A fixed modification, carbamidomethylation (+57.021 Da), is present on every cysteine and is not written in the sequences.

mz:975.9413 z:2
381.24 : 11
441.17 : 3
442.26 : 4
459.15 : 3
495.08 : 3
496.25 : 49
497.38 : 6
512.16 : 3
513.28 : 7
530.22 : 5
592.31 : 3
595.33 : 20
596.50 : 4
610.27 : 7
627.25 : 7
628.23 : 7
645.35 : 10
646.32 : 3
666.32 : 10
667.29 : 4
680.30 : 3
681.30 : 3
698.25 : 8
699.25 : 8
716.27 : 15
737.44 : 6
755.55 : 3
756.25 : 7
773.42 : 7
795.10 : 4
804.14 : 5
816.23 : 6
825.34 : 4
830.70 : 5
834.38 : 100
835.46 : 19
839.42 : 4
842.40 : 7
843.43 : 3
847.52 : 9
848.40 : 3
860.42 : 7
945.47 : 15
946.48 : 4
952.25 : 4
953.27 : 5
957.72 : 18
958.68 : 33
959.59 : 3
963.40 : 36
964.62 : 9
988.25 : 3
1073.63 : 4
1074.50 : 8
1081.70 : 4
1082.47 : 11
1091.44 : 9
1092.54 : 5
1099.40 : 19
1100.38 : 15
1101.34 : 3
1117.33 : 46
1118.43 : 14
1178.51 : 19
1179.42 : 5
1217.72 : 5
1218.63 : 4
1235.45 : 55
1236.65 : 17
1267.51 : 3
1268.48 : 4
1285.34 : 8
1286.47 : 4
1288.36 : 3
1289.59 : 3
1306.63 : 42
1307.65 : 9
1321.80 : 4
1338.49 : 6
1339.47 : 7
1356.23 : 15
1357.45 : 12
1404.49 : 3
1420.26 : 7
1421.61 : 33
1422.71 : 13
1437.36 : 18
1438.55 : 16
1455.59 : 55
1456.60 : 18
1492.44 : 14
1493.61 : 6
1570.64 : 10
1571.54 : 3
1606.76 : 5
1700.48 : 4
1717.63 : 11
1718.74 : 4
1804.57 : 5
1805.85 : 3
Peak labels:
381.24	y3
441.17	b5-18
459.15	b5
496.25	y4
497.38	y4 isotope
512.16	b6-18
513.28	b6-17
530.22	b6
595.33	y5
596.50	y5 isotope
627.25	b7-18
645.35	b7
646.32	b7 isotope
666.32	y6
667.29	y6 isotope
698.25	b8-18
699.25	b8-17
716.27	b8
737.44	y7
756.25	b9-17
834.38	y8
835.46	y8 isotope
839.42	y17^2
842.40	b10-18
843.43	b10-18 isotope
860.42	b10
945.47	y9-18
963.40	y9
988.25	b11
1074.50	y10-17
1091.44	y10
1092.54	y10 isotope
1099.40	b12-18
1117.33	b12
1118.43	b12 isotope
1178.51	y11
1179.42	y11 isotope
1235.45	y12
1236.65	y12 isotope
1267.51	b14-18
1268.48	b14-17
1285.34	b14
1286.47	b14 isotope
1306.63	y13
1307.65	y13 isotope
1338.49	b15-18
1339.47	b15-17
1404.49	y14-17
1421.61	y14
1422.71	y14 isotope
1455.59	b16
1456.60	b16 isotope
1570.64	b17
1571.54	b17 isotope
1606.76	y16
1717.63	b18
1718.74	b18 isotope
1804.57	b19
Candidate: ASDANADAGSQEPAAVDFSK [very strong, 99%]
Modified residues: none
Molecular formula: C80H123N23O34
Theoretical neutral mass: 1949.8603 Da
Mass error: +4.0 ppm
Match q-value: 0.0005
Observed mass: 1949.868 Da

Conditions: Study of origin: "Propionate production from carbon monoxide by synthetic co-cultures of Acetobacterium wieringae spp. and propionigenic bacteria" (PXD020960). Species listed for the study: Acetobacterium wieringae and Anaerotignum neopropionicum DSM 3847. Experimental condition: strain: Acetobacterium wieringae strain JM + Anaerotignum neopropionicum DSM 3847; material: cell pellet; treatment: carbon monoxide with 20 mM acetate; medium: basal medium with 1 mM formate, 0.1 g/L yeast extract, 20 mM acetate, CO/N2/CO2 (50:30:20) headspace; time: day 15; extract: SDS lysate, in-gel trypsin digest; fraction: gel slice 3. The proteins were cleaved with trypsin. The fragmentation method was CID, and the measurements were made on LTQ Orbitrap. The fragment scans are low resolution (about ±0.5 m/z).